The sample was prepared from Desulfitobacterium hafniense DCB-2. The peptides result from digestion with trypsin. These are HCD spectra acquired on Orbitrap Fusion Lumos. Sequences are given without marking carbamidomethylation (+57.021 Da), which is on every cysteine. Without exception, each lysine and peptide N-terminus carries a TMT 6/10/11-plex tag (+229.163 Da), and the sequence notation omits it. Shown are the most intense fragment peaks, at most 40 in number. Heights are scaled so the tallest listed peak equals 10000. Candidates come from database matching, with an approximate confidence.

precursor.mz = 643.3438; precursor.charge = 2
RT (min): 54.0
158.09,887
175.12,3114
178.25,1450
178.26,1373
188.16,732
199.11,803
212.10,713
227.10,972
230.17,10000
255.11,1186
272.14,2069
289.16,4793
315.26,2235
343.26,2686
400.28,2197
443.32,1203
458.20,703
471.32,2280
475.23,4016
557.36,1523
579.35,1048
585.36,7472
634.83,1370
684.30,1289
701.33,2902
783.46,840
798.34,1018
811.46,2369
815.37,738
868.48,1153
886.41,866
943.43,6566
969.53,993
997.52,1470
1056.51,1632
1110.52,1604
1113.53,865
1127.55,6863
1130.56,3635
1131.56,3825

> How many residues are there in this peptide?
A total of 10 residues.

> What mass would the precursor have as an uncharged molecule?
M = (m/z − 1.00728) × 2 = 1284.673 Da.

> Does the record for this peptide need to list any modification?
None.

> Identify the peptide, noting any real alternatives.
  IGANPEGENR (prob. 99%)

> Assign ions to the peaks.
158.09 -> y_1-NH3; 175.12 -> y_1; 199.11 -> PE-CO internal; 212.10 -> NP internal; 227.10 -> PE internal; 230.17 -> whole tag; 272.14 -> y_2-NH3; 289.16 -> y_2; 315.26 -> a_1; 343.26 -> b_1; 400.28 -> b_2; 443.32 -> a_3; 458.20 -> y_4-NH3; 471.32 -> b_3; 475.23 -> y_4; 557.36 -> a_4; 585.36 -> b_4; 634.83 -> precursor-NH3^2+; 684.30 -> y_6-NH3; 701.33 -> y_6; 783.46 -> a_6; 798.34 -> y_7-NH3; 811.46 -> b_6; 815.37 -> y_7; 868.48 -> b_7; 886.41 -> y_8; 943.43 -> y_9; 969.53 -> a_8; 997.52 -> b_8

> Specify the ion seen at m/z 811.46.
The annotation at m/z 811.46 is b_6, which stands for the first 6 residues (IGANPE), charge 1+.

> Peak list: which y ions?
y1, y2, y4, y6, y7, y8 and y9.